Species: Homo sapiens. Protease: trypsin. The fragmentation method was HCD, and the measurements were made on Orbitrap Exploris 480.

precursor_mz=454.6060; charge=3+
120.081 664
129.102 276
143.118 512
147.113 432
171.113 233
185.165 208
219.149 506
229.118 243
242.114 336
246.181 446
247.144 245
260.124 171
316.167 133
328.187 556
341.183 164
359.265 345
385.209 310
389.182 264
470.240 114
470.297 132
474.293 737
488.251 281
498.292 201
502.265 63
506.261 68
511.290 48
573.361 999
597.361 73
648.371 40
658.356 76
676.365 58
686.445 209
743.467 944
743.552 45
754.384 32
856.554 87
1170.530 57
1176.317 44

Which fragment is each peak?
147.113 = y1; 246.181 = y2; 359.265 = y3; 474.293 = y4; 573.361 = y5; 686.445 = y6; 743.467 = y7; 856.554 = y8; 247.144 = b2; 506.261 = b5; 676.365 = b7; 129.102 = y1-H2O; 470.297 = y9-H2O 2+; 316.167 = b3-H2O; 488.251 = b5-H2O; 658.356 = b7-H2O; 219.149 = a2; 648.371 = a7; 143.118 = int(LG-CO); 171.113 = int(LG); 229.118 = int(DI); 242.114 = int(SAT-H2O); 260.124 = int(SAT); 328.187 = int(LVD); 385.209 = int(GLVD); 120.081 = F immonium

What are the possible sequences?
VFSATLGLVDIVK (99%)

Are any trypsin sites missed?
No missed sites.

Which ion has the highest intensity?
m/z 573.361 is assigned as y5, that is, the last 5 residues (VDIVK), charge 1+.

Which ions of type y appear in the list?
y1, y2, y3, y4, y5, y6, y7 and y8.

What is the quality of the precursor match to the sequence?
The expected m/z is 454.6061, making the error -0.3 ppm.